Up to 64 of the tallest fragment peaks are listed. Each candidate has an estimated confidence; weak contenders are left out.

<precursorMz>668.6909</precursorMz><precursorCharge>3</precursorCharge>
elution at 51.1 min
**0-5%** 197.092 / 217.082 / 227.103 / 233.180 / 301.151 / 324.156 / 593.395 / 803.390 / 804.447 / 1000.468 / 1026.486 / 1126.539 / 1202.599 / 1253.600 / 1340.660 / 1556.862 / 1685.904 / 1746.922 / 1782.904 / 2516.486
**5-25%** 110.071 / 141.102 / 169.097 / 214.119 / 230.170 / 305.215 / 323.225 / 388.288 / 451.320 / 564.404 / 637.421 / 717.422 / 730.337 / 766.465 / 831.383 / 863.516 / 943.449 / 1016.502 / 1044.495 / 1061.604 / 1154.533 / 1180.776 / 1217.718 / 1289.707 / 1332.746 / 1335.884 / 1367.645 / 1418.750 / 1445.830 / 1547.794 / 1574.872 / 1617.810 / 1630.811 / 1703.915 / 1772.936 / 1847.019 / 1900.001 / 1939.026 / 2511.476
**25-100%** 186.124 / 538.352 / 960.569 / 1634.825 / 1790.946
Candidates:
  NVSEELDRTPPEVSK[TMTpro] (0.99)
Mods: a TMTpro tag on K15
Elemental formula: C79[13C]7H143N21[15N]2O31
Error: +0.6 ppm
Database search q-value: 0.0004
Measured neutral mass: 2003.051 Da
Residues the ladder does not order: N1-V2
Fragment ions:
186.124 → a2
197.092 → b2-NH3
214.119 → b2
217.082 → internal SE
227.103 → internal PE
301.151 → b3
305.215 → intact tag
324.156 → internal PPE
451.320 → y1
538.352 → y2
637.421 → y3
766.465 → y4
863.516 → y5
943.449 → b8
960.569 → y6
1016.502 → a9
1026.486 → b9-H2O
1044.495 → b9
1217.718 → y8
1332.746 → y9
1367.645 → b12
1445.830 → y10
1556.862 → y11-H2O
1574.872 → y11
1685.904 → y12-H2O
1703.915 → y12
1772.936 → y13-H2O
1790.946 → y13

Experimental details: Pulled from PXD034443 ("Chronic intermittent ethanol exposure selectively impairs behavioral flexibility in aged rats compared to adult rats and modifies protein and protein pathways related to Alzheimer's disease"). Sample species: Rattus norvegicus. The digestion used trypsin. For these measurements the instrument was Q Exactive HF.